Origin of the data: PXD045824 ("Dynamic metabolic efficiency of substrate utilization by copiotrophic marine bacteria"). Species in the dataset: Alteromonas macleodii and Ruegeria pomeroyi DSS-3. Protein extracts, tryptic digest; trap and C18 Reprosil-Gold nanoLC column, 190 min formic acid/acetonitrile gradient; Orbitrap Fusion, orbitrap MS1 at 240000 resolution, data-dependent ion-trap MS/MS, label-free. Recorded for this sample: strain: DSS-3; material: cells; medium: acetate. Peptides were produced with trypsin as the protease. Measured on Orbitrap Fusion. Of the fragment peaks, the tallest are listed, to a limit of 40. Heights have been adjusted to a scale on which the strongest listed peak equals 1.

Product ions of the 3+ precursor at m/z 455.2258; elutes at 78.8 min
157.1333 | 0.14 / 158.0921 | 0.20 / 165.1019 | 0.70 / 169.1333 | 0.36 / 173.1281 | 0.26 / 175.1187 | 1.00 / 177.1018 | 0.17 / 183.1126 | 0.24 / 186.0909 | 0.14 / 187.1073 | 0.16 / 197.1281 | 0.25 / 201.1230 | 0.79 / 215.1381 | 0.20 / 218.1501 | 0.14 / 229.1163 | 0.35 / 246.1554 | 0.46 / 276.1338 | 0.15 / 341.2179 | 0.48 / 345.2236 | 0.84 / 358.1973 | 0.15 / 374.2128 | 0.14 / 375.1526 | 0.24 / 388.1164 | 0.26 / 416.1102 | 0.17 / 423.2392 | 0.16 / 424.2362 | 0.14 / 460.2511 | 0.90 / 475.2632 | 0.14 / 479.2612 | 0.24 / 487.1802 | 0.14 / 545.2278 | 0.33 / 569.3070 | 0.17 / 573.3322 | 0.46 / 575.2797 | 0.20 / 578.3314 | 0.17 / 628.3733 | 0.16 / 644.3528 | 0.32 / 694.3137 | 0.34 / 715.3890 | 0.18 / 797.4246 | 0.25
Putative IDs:
  LDDGTFHVFNAK (confidence 90%)
PTMs: none | Chemical formula: C62H90N16O19 | Theoretical neutral mass: 1362.6568 Da | Precursor error: -0.9 ppm | Matched intensity: 16% | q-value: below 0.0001 | Protein match: Succinate dehydrogenase flavoprotein subunit (sdhA, Q5LXE8)
Annotation: 218.1501 = y2, 479.2612 = y4, 578.3314 = y5, 715.3890 = y6, 358.1973 = y6++, 229.1163 = b2, 201.1230 = a2
Another precursor seems to contribute: VDGHVDAVLDAVR/3 at m/z 455.91, with 175.1187 = y1, 345.2236 = y3, 460.2511 = y4, 573.3322 = y5, 694.3137 = b7